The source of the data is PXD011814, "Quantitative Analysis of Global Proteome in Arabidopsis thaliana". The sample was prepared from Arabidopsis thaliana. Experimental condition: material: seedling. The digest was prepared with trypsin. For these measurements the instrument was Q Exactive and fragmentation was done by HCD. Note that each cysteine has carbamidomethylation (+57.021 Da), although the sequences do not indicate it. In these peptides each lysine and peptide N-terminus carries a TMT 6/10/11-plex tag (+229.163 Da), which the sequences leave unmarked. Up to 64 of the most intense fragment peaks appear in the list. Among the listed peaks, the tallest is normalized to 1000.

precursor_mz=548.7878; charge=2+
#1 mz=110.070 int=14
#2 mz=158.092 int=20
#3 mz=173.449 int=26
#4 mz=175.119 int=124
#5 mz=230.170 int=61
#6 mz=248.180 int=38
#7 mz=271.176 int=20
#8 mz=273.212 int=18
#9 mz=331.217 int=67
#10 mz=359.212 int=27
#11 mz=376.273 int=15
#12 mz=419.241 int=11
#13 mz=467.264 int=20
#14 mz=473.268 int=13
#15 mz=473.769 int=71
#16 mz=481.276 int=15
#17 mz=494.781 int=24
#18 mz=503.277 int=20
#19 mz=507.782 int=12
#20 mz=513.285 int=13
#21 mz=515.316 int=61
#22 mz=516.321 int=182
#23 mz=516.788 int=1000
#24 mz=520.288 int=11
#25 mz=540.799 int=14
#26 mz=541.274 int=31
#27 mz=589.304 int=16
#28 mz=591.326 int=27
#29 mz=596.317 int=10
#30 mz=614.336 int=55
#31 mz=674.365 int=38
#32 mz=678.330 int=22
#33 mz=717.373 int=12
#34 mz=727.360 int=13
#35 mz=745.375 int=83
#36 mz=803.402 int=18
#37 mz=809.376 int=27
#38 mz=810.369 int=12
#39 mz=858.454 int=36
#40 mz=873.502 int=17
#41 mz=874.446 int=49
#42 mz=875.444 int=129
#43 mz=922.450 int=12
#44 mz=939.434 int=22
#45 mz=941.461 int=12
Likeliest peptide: EM[Oxidation]ATMLR, 0.90
Calculated mass: 1095.5619 Da; Mass error: -0.8 ppm; Explained intensity: 65%; Bond coverage: 6 of 6; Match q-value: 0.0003; Neutral mass: 1095.561 Da; Residues the ladder does not order: none
Ion assignments:
#1 mz=110.070 int=14 (unknown)
#2 mz=158.092 int=20 (y(1)-NH3)
#3 mz=173.449 int=26 (unknown)
#4 mz=175.119 int=124 (y(1))
#5 mz=230.170 int=61 (whole tag)
#6 mz=248.180 int=38 (unknown)
#7 mz=271.176 int=20 (y(2)-NH3)
#8 mz=273.212 int=18 (unknown)
#9 mz=331.217 int=67 (a(1))
#10 mz=359.212 int=27 (b(1))
#11 mz=376.273 int=15 (unknown)
#12 mz=419.241 int=11 (y(3))
#13 mz=467.264 int=20 (unknown)
#14 mz=473.268 int=13 (unknown)
#15 mz=473.769 int=71 (unknown)
#16 mz=481.276 int=15 (unknown)
#17 mz=494.781 int=24 (unknown)
#18 mz=503.277 int=20 (unknown)
#19 mz=507.782 int=12 (unknown)
#20 mz=513.285 int=13 (b(3)-CH4SO)
#21 mz=515.316 int=61 (unknown)
#22 mz=516.321 int=182 (unknown)
#23 mz=516.788 int=1000 (parent-CH4SO²⁺)
#24 mz=520.288 int=11 (y(4))
#25 mz=540.799 int=14 (unknown)
#26 mz=541.274 int=31 (unknown)
#27 mz=589.304 int=16 (unknown)
#28 mz=591.326 int=27 (y(5))
#29 mz=596.317 int=10 (unknown)
#30 mz=614.336 int=55 (b(4)-CH4SO)
#31 mz=674.365 int=38 (y(6)-CH4SO)
#32 mz=678.330 int=22 (b(4))
#33 mz=717.373 int=12 (unknown)
#34 mz=727.360 int=13 (unknown)
#35 mz=745.375 int=83 (b(5)-CH4SO)
#36 mz=803.402 int=18 (unknown)
#37 mz=809.376 int=27 (b(5))
#38 mz=810.369 int=12 (unknown)
#39 mz=858.454 int=36 (b(6)-CH4SO)
#40 mz=873.502 int=17 (unknown)
#41 mz=874.446 int=49 (unknown)
#42 mz=875.444 int=129 (unknown)
#43 mz=922.450 int=12 (b(6))
#44 mz=939.434 int=22 (unknown)
#45 mz=941.461 int=12 (unknown)